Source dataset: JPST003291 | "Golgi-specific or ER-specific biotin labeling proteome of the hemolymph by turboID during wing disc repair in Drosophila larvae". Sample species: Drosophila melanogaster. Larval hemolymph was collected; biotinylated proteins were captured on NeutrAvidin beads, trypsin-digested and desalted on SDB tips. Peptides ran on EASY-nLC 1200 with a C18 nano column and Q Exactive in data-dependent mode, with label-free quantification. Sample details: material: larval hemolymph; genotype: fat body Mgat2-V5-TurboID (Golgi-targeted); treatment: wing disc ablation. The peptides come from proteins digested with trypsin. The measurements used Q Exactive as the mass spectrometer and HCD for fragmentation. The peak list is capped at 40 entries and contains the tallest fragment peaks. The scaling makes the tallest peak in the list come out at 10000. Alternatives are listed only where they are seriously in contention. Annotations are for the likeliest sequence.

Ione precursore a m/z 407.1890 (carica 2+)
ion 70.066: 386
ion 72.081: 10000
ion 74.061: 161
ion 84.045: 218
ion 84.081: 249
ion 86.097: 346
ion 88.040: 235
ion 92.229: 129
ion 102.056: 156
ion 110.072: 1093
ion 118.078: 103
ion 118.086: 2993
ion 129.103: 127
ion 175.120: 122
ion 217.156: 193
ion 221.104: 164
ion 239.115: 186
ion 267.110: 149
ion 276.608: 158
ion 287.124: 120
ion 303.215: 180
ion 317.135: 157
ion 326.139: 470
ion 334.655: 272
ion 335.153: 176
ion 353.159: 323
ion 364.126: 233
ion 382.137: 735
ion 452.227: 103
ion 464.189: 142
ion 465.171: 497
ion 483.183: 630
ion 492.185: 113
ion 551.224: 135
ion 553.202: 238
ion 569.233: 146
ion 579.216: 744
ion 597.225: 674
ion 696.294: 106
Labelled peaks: 118.09 y1, 217.16 y2, 382.14 b3, 483.18 b4, 597.23 b5, 696.29 b6, 364.13 b3-H2O, 465.17 b4-H2O, 579.22 b5-H2O, 88.04 a1, 569.23 a5, 221.10 int HT-H2O, 239.12 int HT, 267.11 int EH, 353.16 int HTN, 452.23 int HTNV, 72.08 imm V, 74.06 imm T, 84.05 imm E-H2O, 102.06 imm E, 110.07 imm H
Best hit: DEHTNVV
Conf.: high, 85%
Also possible: nothing close
Calculated monoisotopic mass: 812.3664 Da; Matched intensity: 85%; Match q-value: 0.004; Protein's organism: Drosophila melanogaster; Measured neutral mass: 812.363 Da